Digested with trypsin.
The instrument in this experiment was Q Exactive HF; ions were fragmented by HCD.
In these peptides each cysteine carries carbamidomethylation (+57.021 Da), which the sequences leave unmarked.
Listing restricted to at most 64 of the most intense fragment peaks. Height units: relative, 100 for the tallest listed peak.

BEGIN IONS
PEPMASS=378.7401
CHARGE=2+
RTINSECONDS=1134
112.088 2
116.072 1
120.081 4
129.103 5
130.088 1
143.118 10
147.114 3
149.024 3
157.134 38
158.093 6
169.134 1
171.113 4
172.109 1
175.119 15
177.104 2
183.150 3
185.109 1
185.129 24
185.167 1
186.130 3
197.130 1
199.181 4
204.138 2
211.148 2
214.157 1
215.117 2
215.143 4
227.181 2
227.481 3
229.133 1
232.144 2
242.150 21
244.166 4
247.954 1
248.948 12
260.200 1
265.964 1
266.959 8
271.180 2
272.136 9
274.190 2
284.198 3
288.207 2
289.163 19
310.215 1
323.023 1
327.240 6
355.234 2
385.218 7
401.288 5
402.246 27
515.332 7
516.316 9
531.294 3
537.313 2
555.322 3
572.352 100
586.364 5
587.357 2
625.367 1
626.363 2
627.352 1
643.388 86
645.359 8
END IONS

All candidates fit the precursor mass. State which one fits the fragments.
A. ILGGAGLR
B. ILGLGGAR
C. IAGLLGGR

Chosen: C (IAGLLGGR).

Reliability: 99%
Fragment ions:
112.088 imm R-NH3
143.118 internal-GL-CO
157.134 a2
158.093 y1-NH3
171.113 internal-GL
175.119 y1
185.129 b2
186.130 b2 isotope
214.157 a3
232.144 y2
242.150 b3
272.136 y3-NH3
284.198 internal-GLL
289.163 y3
327.240 a4
355.234 b4
385.218 y4-NH3
402.246 y4
515.332 y5
555.322 y6-NH3
572.352 y6
626.363 y7-NH3
643.388 y7